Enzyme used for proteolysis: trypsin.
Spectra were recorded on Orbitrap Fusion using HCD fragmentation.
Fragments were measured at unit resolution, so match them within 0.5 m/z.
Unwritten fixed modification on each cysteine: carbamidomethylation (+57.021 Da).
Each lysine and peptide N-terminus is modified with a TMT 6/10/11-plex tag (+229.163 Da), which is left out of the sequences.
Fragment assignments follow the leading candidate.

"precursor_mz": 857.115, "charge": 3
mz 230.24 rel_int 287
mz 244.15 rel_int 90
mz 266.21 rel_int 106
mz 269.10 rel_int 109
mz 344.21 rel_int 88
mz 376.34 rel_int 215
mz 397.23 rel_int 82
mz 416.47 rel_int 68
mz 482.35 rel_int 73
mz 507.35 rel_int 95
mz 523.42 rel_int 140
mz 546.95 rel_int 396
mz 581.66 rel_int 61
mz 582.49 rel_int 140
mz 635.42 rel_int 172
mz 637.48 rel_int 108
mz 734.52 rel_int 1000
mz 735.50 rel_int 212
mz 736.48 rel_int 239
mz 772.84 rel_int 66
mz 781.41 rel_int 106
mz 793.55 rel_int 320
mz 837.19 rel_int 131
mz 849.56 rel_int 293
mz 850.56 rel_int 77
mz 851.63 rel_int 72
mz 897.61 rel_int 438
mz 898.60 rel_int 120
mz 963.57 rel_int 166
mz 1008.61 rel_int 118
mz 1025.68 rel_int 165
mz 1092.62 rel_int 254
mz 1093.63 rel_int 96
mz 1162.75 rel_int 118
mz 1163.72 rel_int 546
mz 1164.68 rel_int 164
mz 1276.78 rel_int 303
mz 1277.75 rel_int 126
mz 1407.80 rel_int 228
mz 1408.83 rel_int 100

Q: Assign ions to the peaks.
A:
376.34  y1 +K
523.42  y2 +F
637.48  y3 +N
734.52  y4 +P
897.61  y5 +Y
1025.68  y6 +Q
1162.75  y7 +H
344.21  b1 +N
507.35  b2 +Y
635.42  b3 +Q
736.48  b4 +T
849.56  b5 +L
963.57  b6 +N
482.35  b6++
1092.62  b7 +E
546.95  b7++
1163.72  b8 +A
582.49  b8++
1276.78  b9 +I
1407.80  b10 +M
772.84  b11++ +H
837.19  b12++ +Q
1008.61  y6-NH3
735.50  y4 M+1
850.56  b5 M+1
898.60  y5 M+1
1093.63  b7 M+1
1164.68  b8 M+1
1277.75  b9 M+1
1408.83  b10 M+1

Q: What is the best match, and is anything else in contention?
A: NYQTLNEAIMHQYPNFK
Match probability: 0.99
Runners-up: none

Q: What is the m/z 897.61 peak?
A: That's y5 at m/z 897.61, in other words the last 5 residues (YPNFK), charge 1+.

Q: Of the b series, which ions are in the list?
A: b1, b2, b3, b4, b5, b6, b7, b8, b9, b10, b11 and b12.

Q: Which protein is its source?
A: Serine protease FAM111B (FAM111B, Q6SJ93), residues 390 to 406.

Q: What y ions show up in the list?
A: y1, y2, y3, y4, y5, y6 and y7.